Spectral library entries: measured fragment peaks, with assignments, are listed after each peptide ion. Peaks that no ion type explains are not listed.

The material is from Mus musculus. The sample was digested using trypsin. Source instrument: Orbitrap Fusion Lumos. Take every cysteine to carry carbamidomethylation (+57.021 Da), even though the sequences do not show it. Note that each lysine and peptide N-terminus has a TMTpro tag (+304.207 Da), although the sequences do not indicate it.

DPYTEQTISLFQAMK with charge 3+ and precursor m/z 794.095
  {120.080, 20} (imm(F))
  {136.075, 17} (imm(Y))
  {213.086, 8} (int. TE-H2O)
  {231.097, 8} (int. TE)
  {240.097, 9} (int. EQ-H2O)
  {258.106, 8} (int. EQ)
  {276.133, 14} (int. FQ)
  {305.214, 15} (cleaved tag)
  {420.240, 100} (b1)
  {451.319, 72} (y1)
  {517.293, 16} (b2)
  {582.359, 58} (y2)
  {652.362, 9} (a3)
  {653.396, 57} (y3)
  {680.356, 73} (b3)
  {763.392, 51} (b4-H2O)
  {764.429, 14} (y4-NH3)
  {781.403, 59} (b4)
  {781.455, 21} (y4)
  {882.449, 8} (a5)
  {892.434, 32} (b5-H2O)
  {910.445, 64} (b5)
  {928.522, 21} (y5)
  {1038.503, 37} (b6)
  {1121.540, 60} (b7-H2O)
  {1128.635, 8} (y7)
  {1139.551, 46} (b7)
  {1234.625, 10} (b8-H2O)
  {1321.655, 20} (b9-H2O)
How sure: 99%

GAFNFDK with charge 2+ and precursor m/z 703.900
  {120.080, 39} (imm(F))
  {305.214, 66} (cleaved tag)
  {362.235, 24} (b1)
  {405.278, 13} (a2)
  {433.272, 25} (b2)
  {451.319, 100} (y1)
  {552.345, 6} (a3)
  {566.347, 9} (y2)
  {580.339, 9} (b3)
  {694.383, 25} (b4)
  {713.414, 14} (y3)
How sure: 99%

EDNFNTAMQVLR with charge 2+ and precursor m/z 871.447
  {120.080, 33} (imm(F))
  {158.092, 19} (y1-NH3)
  {175.118, 92} (y1)
  {216.097, 18} (int. NT)
  {260.105, 14} (int. MQ)
  {262.118, 17} (int. NF)
  {271.176, 20} (y2-NH3)
  {288.202, 12} (y2)
  {305.214, 53} (cleaved tag)
  {359.174, 12} (int. MQV)
  {434.257, 13} (b1)
  {549.282, 16} (b2)
  {646.370, 11} (y5)
  {663.326, 31} (b3)
  {717.405, 16} (y6)
  {810.392, 24} (b4)
  {818.451, 13} (y7)
  {915.469, 17} (y8-NH3)
  {924.437, 13} (b5)
  {1079.567, 11} (y9)
  {1096.519, 17} (b7)
  {1176.578, 18} (y10-NH3)
  {1193.604, 100} (y10)
  {1308.632, 23} (y11)
How sure: 99%

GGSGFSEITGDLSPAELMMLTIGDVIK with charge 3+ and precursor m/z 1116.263
  {120.080, 13} (imm(F))
  {141.102, 10} (int. PA-CO)
  {169.097, 25} (int. PA)
  {201.123, 10} (int. LS)
  {215.138, 9} (int. IT)
  {298.139, 71} (int. PAE)
  {305.214, 23} (cleaved tag)
  {385.171, 13} (int. SPAE)
  {387.187, 10} (int. ITGD)
  {411.223, 33} (int. PAEL)
  {451.319, 98} (y1)
  {542.264, 12} (int. PAELM)
  {563.309, 15} (b4)
  {564.403, 57} (y2)
  {663.470, 24} (y3)
  {682.384, 10} (a5)
  {710.378, 40} (b5)
  {778.497, 15} (y4)
  {779.400, 11} (b6-H2O)
  {835.519, 65} (y5)
  {898.456, 10} (a7)
  {908.442, 25} (b7-H2O)
  {926.451, 100} (b7)
  {948.601, 14} (y6)
  {1039.535, 76} (b8)
  {1049.650, 13} (y7)
  {1140.583, 59} (b9)
  {1197.603, 12} (b10)
  {1312.631, 69} (b11)
  {1425.713, 42} (b12)
  {1484.751, 10} (y26-NH3^2)
  {1494.735, 29} (b13-H2O)
  {1512.744, 67} (b13)
How sure: 99%